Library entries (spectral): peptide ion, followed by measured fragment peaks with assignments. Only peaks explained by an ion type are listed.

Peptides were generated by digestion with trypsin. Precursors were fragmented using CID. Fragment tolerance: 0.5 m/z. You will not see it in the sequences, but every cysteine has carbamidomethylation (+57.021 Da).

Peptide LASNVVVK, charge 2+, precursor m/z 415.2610
147.12, 3 y1
157.16, 9 a2
185.13, 16 b2
246.27, 5 y2
444.40, 2 y4
558.43, 5 y5
566.38, 2 b6-H2O
584.37, 2 b6
627.43, 4 y6-H2O
645.47, 100 y6
646.44, 24 y6 M+1
655.39, 5 a7
665.39, 3 b7-H2O
683.47, 3 b7
684.49, 1 b7 M+1
698.47, 11 y7-H2O
716.48, 16 y7
717.51, 4 y7 M+1
Match confidence: near certain